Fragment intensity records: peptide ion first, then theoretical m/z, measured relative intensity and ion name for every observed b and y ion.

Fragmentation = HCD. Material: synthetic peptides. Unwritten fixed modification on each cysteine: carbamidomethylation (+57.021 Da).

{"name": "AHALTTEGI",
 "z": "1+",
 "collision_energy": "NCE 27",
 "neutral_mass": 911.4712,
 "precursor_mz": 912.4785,
 "ions": {"209.103": [32, "b2"],"280.140": [100, "b3"],"393.224": [60, "b4"],"494.272": [42, "b5"],"595.320": [16, "b6"],"704.383": [11, "y7"],"724.362": [49, "b7"],"781.384": [28, "b8"]}}

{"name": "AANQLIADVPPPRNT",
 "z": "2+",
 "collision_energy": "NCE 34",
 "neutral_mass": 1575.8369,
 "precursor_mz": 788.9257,
 "ions": {"143.081": [4, "b2"],"257.124": [8, "b3"],"385.183": [17, "b4"],"390.210": [1, "y3"],"487.262": [6, "y4"],"498.267": [17, "b5"],"584.315": [16, "y5"],"611.351": [4, "b6"],"681.368": [100, "y6"],"780.436": [30, "y7"],"797.415": [2, "b8"],"895.463": [12, "y8"],"896.484": [4, "b9"],"966.500": [30, "y9"],"1079.584": [23, "y10"],"1192.668": [8, "y11"]}}

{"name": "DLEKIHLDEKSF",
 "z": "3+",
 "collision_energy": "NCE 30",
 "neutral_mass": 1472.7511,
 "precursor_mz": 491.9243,
 "ions": {"166.086": [43, "y1"],"229.118": [51, "b2"],"253.118": [37, "y2"],"358.161": [10, "b3"],"368.703": [19, "b6^2"],"369.687": [6, "y6^2"],"381.213": [13, "y3"],"425.245": [4, "b7^2"],"438.217": [19, "y7^2"],"482.759": [12, "b8^2"],"486.256": [48, "b4"],"494.759": [13, "y8^2"],"510.256": [15, "y4"],"547.280": [3, "b9^2"],"558.806": [36, "y9^2"],"599.340": [10, "b5"],"611.327": [16, "b10^2"],"623.327": [100, "y10^2"],"625.283": [25, "y5"],"654.843": [10, "b11^2"],"679.869": [6, "y11^2"],"736.399": [27, "b6"],"738.367": [16, "y6"],"849.483": [3, "b7"],"875.426": [12, "y7"],"964.510": [3, "b8"],"988.510": [4, "y8"],"1093.552": [4, "b9"]}}

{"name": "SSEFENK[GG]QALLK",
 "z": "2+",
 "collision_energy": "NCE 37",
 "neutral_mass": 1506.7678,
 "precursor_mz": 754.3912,
 "ions": {"147.113": [100, "y1"],"175.071": [52, "b2"],"260.197": [95, "y2"],"304.114": [55, "b3"],"373.281": [37, "y3"],"407.761": [3, "y6^2"],"444.318": [72, "y4"],"451.182": [17, "b4"],"464.782": [2, "y7^2"],"468.707": [2, "b7^2"],"529.304": [2, "y8^2"],"568.254": [2, "b9^2"],"572.377": [48, "y5"],"580.225": [8, "b5"],"602.838": [4, "y9^2"],"694.268": [3, "b6"],"814.515": [35, "y6"],"928.557": [53, "y7"],"936.406": [7, "b7"],"1057.600": [45, "y8"],"1135.501": [3, "b9"],"1204.668": [23, "y9"],"1333.711": [5, "y10"]}}

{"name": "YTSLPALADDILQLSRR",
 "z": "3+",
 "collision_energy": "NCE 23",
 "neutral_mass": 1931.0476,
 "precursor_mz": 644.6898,
 "ions": {"265.118": [18, "b2"],"352.150": [4, "b3"],"465.234": [4, "b4"],"593.831": [2, "y10^2"],"685.891": [2, "y12^2"],"734.418": [100, "y13^2"],"790.960": [7, "y14^2"],"834.476": [70, "y15^2"],"884.999": [11, "y16^2"]}}

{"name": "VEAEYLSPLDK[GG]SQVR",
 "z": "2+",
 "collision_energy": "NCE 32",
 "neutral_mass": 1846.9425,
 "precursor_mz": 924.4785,
 "ions": {"175.119": [5, "y1"],"229.118": [25, "b2"],"274.187": [2, "y2"],"300.155": [19, "b3"],"402.246": [2, "y3"],"429.198": [15, "b4"],"489.278": [7, "y4"],"528.793": [10, "y8^2"],"572.309": [6, "y9^2"],"592.261": [6, "b5"],"705.345": [2, "b6"],"710.383": [1, "y11^2"],"731.416": [26, "y5"],"846.443": [10, "y6"],"959.527": [6, "y7"],"1056.580": [100, "y8"],"1143.612": [89, "y9"],"1256.696": [36, "y10"],"1419.759": [19, "y11"],"1548.802": [3, "y12"],"1619.839": [4, "y13"]}}

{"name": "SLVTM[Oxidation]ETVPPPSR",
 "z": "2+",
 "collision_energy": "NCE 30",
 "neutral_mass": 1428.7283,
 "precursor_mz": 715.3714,
 "ions": {"175.119": [2, "y1"],"201.123": [10, "b2"],"300.192": [3, "b3"],"359.204": [3, "y3"],"401.239": [3, "b4"],"456.257": [8, "y4"],"548.275": [2, "b5"],"553.309": [100, "y5"],"652.378": [8, "y6"],"677.317": [3, "b6"],"753.425": [10, "y7"],"778.365": [2, "b7"],"882.468": [11, "y8"],"1029.503": [6, "y9"],"1130.551": [8, "y10"],"1229.620": [2, "y11"]}}

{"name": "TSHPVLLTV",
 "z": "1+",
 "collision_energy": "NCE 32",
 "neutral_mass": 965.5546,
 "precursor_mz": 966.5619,
 "ions": {"219.134": [9, "y2"],"326.146": [100, "b3"],"423.199": [15, "b4"],"445.302": [3, "y4"],"522.267": [84, "b5"],"635.351": [78, "b6"],"641.423": [41, "y6"],"748.435": [52, "b7"],"778.482": [9, "y7"],"849.483": [14, "b8"]}}

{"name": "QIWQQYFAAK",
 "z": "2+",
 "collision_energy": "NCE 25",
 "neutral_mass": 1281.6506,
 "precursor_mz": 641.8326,
 "ions": {"147.113": [24, "y1"],"218.150": [30, "y2"],"242.150": [64, "b2"],"289.187": [37, "y3"],"428.229": [26, "b3"],"436.255": [33, "y4"],"521.261": [62, "y8^2"],"556.288": [6, "b4"],"577.803": [3, "y9^2"],"599.319": [40, "y5"],"684.346": [2, "b5"],"727.377": [53, "y6"],"847.410": [2, "b6"],"855.436": [42, "y7"],"994.478": [1, "b7"],"1041.515": [100, "y8"],"1065.515": [1, "b8"],"1136.552": [1, "b9"],"1154.599": [4, "y9"]}}

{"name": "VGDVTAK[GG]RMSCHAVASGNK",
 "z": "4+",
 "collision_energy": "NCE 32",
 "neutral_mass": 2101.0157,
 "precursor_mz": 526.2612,
 "ions": {"131.081": [4, "y2^2"],"147.113": [30, "y1"],"157.097": [19, "b2"],"261.156": [12, "y2"],"272.124": [18, "b3"],"318.177": [5, "y3"],"392.209": [6, "y8^2"],"405.209": [9, "y4"],"476.246": [25, "y5"],"544.268": [7, "y14^3"],"575.315": [23, "y6"],"577.951": [34, "y15^3"],"610.974": [23, "y16^3"],"646.352": [21, "y7"],"649.316": [38, "y17^3"],"659.311": [11, "y12^2"],"668.323": [100, "y18^3"],"764.361": [9, "b13^2"],"783.411": [10, "y8"],"815.899": [20, "y14^2"],"866.422": [37, "y15^2"]}}